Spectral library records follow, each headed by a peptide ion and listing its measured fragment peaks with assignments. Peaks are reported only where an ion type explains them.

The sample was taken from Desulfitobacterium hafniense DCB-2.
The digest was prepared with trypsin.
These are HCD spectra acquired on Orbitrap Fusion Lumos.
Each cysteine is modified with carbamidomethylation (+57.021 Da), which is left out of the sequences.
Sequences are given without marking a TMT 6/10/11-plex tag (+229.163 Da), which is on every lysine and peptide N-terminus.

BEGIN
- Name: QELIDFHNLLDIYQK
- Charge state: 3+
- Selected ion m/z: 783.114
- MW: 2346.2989
[110.072 54] = imm. H
[120.082 15] = imm. F
[136.077 2] = imm. Y
[200.141 5] = internal NL-CO
[201.125 2] = internal ID-CO
[228.136 3] = internal NL
[229.120 4] = internal ID
[230.172 25] = tag ion
[252.111 11] = internal HN
[257.142 3] = internal FH-CO
[285.137 9] = internal FH
[330.237 3] = a1
[342.205 3] = internal LID
[358.232 7] = b1
[376.279 20] = y1
[399.181 6] = internal FHN
[400.165 2] = internal DFH
[459.282 3] = a2
[486.329 2] = y2-H2O
[487.276 21] = b2
[487.312 5] = y2-NH3
[504.339 19] = y2
[512.265 2] = internal FHNL
[556.806 14] = b7++
[572.366 4] = a3
[600.361 23] = b3
[604.823 2] = b8-H2O++
[605.318 3] = b8-NH3++
[613.827 28] = b8++
[667.404 30] = y3
[670.370 5] = b9++
[685.451 2] = a4
[713.446 12] = b4
[775.915 3] = b11-NH3++
[780.488 16] = y4
[828.473 100] = b5
[895.516 24] = y5
[947.548 11] = a6
[975.543 57] = b6
[1008.601 15] = y6
[1112.604 2] = b7
[1121.686 7] = y7
[1218.704 2] = y8-NH3
[1235.730 5] = y8
END
Estimated probability: 99%